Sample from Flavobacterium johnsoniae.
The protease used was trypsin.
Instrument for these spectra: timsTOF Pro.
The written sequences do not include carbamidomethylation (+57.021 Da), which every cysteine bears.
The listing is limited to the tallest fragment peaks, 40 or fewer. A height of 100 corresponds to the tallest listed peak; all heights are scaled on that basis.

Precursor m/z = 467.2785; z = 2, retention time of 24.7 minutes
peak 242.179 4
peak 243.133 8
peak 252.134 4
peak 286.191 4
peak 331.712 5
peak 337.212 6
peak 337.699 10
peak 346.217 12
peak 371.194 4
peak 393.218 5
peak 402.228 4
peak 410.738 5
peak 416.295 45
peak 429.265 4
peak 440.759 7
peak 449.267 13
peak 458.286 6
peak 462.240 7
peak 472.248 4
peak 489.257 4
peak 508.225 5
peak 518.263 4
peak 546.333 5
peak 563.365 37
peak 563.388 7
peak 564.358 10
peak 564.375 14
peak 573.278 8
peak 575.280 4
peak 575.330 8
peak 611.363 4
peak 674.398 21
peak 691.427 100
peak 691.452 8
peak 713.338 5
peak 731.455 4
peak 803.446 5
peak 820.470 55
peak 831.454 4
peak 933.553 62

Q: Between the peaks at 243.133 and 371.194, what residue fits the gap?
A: Between the peaks lies a gap of 128.061, matching glutamine (Q), for which the residue mass is 128.059.

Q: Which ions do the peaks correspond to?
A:
416.295 y3
563.365 y4
691.427 y5
346.217 y5^2
820.470 y6
410.738 y6^2
243.133 b2
371.194 b3
518.263 b4
286.191 y2-17
674.398 y5-17
803.446 y6-17
402.228 y6-17^2
933.553 p

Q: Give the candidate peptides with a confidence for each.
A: LEQFLKR (0.99)